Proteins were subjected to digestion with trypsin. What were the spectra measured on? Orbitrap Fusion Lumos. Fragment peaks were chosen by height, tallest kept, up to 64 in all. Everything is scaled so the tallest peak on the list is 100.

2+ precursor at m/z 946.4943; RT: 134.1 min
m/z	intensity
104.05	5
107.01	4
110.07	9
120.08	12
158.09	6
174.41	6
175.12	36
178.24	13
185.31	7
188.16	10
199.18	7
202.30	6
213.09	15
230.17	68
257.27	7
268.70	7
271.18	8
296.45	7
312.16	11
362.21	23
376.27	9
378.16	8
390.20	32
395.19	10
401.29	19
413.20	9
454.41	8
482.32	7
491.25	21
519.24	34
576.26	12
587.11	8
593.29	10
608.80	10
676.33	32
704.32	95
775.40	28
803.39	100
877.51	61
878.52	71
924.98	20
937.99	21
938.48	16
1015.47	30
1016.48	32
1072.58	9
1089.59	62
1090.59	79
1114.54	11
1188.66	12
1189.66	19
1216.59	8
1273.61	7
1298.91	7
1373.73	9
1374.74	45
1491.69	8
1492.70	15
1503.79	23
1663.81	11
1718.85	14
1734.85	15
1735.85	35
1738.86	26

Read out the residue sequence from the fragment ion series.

Neutral precursor mass: 1890.974 Da, from m/z 946.4943 at charge 2+.

y-ion series, C-terminus onward, starting at 19.018 (water plus a proton):
y1 175.12: +156.10 = R
y3 401.29: +226.17 = possibly L/I + L/I
y? 877.51: +476.22 = an unread stretch
y? 1089.59: +212.08 = a gap that may be D + P (this step gives no order)
y? 1188.66: +99.07 = V
y? 1373.73: +185.07 = a gap that may be A + N, or G + Q (this step gives no order)
Going from the last y ion to the whole peptide (MH+): 518.25 = a gap that may be C(+57.02) + E, after taking off the terminal +229.16 (this step gives no order)

Beginning at a proton (1.007), read the b ions from the N-terminus:
b1 390.20: +389.19 = C(+57.02) with the terminal +229.16
b2 519.24: +129.04 = E
b3 576.26: +57.02 = G
b4 704.32: +128.06 = Q
b5 803.39: +99.07 = V
b7 1015.47: +212.08 = a gap that may be D + P (this step gives no order)
b8 1114.54: +99.07 = V
b? 1491.69: +377.15 = an unread stretch
From the end of the b ladder to the whole peptide (MH+, less water): 382.28 = an unread stretch

These singly charged ions give only part of the sequence: [+229.1629]-C[+57.0215]EGQV[212.08]V[377.15][226.17]R.

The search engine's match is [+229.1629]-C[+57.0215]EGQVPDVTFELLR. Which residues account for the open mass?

212.08 Da is PD, whose residues add up to 212.080.
377.15 Da is TFE, whose residues add up to 377.159.
226.17 Da is LL, whose residues add up to 226.168.
Peptide mass: 1890.971 Da (calculated).

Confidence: confident, 99%
Assignments: 120.08 -> immonium F | 158.09 -> y(1)-NH3 | 175.12 -> y(1) | 213.09 -> internal PD | 230.17 -> cleaved tag | 271.18 -> y(2)-NH3 | 312.16 -> internal VPD | 362.21 -> a(1) | 378.16 -> internal TFE | 390.20 -> b(1) | 401.29 -> y(3) | 413.20 -> internal PDVT | 491.25 -> a(2) | 519.24 -> b(2) | 576.26 -> b(3) | 676.33 -> a(4) | 704.32 -> b(4) | 775.40 -> a(5) | 803.39 -> b(5) | 877.51 -> y(7) | 1015.47 -> b(7) | 1016.48 -> b(7) isotope | 1089.59 -> y(9) | 1090.59 -> y(9) isotope | 1114.54 -> b(8) | 1188.66 -> y(10) | 1373.73 -> y(12) | 1491.69 -> b(11) | 1492.70 -> b(11) isotope